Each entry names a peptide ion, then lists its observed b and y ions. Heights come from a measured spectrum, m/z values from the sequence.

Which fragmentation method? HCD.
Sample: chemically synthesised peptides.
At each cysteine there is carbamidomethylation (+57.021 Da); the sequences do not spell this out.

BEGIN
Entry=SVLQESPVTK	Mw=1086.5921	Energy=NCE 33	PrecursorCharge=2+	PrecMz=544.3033
peak_mz,I,annotation
147.113,286,y1
187.108,923,b2
248.160,507,y2
300.192,120,b3
347.229,57,y3
394.711,93,y7++
428.250,20,b4
444.282,884,y4
451.253,108,y8++
531.314,653,y5
557.293,18,b5
644.325,8,b6
660.356,999,y6
788.415,565,y7
901.499,678,y8
END

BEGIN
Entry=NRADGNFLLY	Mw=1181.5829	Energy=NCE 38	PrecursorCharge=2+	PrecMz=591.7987
peak_mz,I,annotation
182.081,206,y1
271.151,24,b2
295.165,143,y2
314.644,21,b6++
342.188,9,b3
388.178,56,b7++
457.215,166,b4
514.237,36,b5
628.280,643,b6
775.348,999,b7
888.432,511,b8
1001.516,63,b9
END

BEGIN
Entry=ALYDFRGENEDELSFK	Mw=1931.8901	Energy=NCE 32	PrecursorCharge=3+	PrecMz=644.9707
peak_mz,I,annotation
147.113,171,y1
185.128,301,b2
294.181,176,y2
348.192,8,b3
381.213,176,y3
494.297,74,y4
623.340,97,y5
662.312,17,y11++
735.847,609,y12++
738.367,57,y6
793.360,347,y13++
820.365,13,b14++
867.409,31,y7
874.892,999,y14++
931.434,44,y15++
981.452,26,y8
1167.516,25,y10
1439.607,12,b12
END

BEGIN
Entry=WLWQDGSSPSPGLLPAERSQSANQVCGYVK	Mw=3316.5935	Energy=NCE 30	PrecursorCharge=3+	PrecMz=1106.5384
peak_mz,I,annotation
147.113,90,y1
246.181,80,y2
300.171,771,b2
409.245,56,y3
466.266,156,y4
486.250,201,b3
614.309,123,b4
626.297,240,y5
627.301,60,y11++
725.365,79,y6
729.336,125,b5
748.867,42,y13++
813.389,53,y14++
873.389,72,b7
897.434,671,y16++
953.976,220,y17++
1087.555,560,y20++
1125.536,67,y10
1131.071,128,y21++
1179.597,999,y22++
1223.113,323,y23++
1266.629,105,y24++
1295.140,340,y25++
1340.626,56,y12
1352.653,296,y26++
1416.683,166,y27++
1793.860,81,y16
END

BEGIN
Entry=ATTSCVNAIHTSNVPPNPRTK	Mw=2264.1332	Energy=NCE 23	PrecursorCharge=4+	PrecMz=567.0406
peak_mz,I,annotation
147.113,41,y1
173.092,291,b2
405.235,542,y7++
449.909,24,y12+++
454.769,23,y8++
487.604,23,y13+++
501.314,52,y4
582.320,168,y16+++
605.831,39,y11++
635.664,319,y17+++
664.674,604,y18+++
698.357,999,y19+++
712.410,205,y6
728.846,54,b14++
730.902,27,y13++
732.039,48,y20+++
766.421,38,y14++
809.463,182,y7
823.442,112,y15++
872.976,91,y16++
952.992,65,y17++
END

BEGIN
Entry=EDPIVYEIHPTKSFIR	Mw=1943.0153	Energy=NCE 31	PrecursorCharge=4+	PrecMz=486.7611
peak_mz,I,annotation
175.119,223,y1
245.077,67,b2
251.154,110,y6+++
288.203,128,y2
329.191,40,y8+++
424.753,563,y7++
435.271,58,y3
464.254,180,y11+++
493.283,349,y8++
497.277,98,y12+++
522.303,198,y4
549.825,224,y9++
567.323,197,y14+++
614.346,603,y10++
650.398,165,y5
695.878,999,y11++
745.412,656,y12++
751.446,52,y6
801.954,68,y13++
848.499,677,y7
END

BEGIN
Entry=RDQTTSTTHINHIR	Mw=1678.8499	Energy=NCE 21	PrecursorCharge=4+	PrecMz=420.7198
peak_mz,I,annotation
175.119,9,y1
200.601,22,b3++
251.124,15,b4++
272.135,58,b2
288.203,13,y2
326.698,7,y5++
360.197,68,y9+++
393.879,48,y10+++
395.228,71,y6++
400.194,165,b3
425.262,15,y3
427.562,7,y11+++
445.751,90,y7++
496.275,232,y8++
501.242,149,b4
539.305,52,y4
539.791,999,y9++
590.315,358,y10++
602.289,44,b5
640.839,49,y11++
652.389,33,y5
689.321,7,b6
789.448,17,y6
END

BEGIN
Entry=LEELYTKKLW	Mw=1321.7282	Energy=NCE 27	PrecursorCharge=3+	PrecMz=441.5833
peak_mz,I,annotation
205.097,183,y1
243.134,220,b2
318.181,51,y2
338.213,24,y5++
372.177,91,b3
419.745,125,y6++
446.276,75,y3
476.287,204,y7++
503.284,40,b8++
540.808,505,y8++
559.826,11,b9++
574.371,90,y4
605.329,999,y9++
675.419,194,y5
838.482,211,y6
951.566,84,y7
1005.562,87,b8
END

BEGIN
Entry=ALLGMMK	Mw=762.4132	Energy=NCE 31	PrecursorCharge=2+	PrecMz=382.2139
peak_mz,I,annotation
147.113,869,y1
185.128,423,b2
278.153,877,y2
409.194,146,y3
466.215,832,y4
579.299,999,y5
692.383,85,y6
END

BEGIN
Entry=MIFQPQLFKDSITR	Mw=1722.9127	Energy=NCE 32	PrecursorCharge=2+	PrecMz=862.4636
peak_mz,I,annotation
175.119,57,y1
245.132,343,b2
276.167,33,y2
392.200,122,b3
476.283,156,y4
520.259,47,b4
554.311,17,y9++
591.310,61,y5
602.838,426,y10++
719.405,84,y6
740.401,143,y12++
796.943,12,y13++
866.473,128,y7
979.557,105,y8
1107.616,62,y9
1204.668,999,y10
1332.727,72,y11
1479.795,64,y12
END